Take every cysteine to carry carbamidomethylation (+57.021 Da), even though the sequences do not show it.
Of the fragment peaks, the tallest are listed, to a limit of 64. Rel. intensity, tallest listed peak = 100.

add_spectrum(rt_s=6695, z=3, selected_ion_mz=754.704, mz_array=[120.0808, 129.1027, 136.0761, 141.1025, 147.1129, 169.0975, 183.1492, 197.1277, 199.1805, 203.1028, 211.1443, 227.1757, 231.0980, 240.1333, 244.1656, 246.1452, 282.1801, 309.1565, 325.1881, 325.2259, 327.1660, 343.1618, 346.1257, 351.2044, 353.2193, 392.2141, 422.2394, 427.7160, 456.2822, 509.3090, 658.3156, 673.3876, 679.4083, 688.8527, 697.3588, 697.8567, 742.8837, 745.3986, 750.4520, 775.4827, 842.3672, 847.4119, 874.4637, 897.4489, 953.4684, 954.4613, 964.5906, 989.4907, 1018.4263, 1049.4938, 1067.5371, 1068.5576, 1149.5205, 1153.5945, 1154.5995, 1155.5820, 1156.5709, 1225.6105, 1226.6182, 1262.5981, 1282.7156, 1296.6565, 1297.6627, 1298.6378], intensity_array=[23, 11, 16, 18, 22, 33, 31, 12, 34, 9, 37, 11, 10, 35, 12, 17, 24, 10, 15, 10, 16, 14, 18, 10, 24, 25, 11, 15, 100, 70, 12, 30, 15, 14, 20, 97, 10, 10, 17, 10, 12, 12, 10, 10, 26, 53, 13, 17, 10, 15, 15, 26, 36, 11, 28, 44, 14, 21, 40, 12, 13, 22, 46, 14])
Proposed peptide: QDVIDSLTQICDSNPAISASK 0.90
PTMs: only the fixed ones | Share of listed intensity explained: 12% | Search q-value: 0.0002 | Residues the ladder does not order: Q1-V3, I4-Q9, S13-N14, P15-I17, S18-S20
Peak assignments: [(147.1129, "y1 +K"), (392.2141, "y4 +SAS"), (673.3876, "y7 +PAI"), (874.4637, "y9 +SN"), (989.4907, "y10 +D"), (1149.5205, "y11 +C"), (1262.5981, "y12 +I"), (343.1618, "b3 +QDV"), (129.1027, "y1-H2O")]

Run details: The digesting enzyme was trypsin. Fragmentation type: HCD.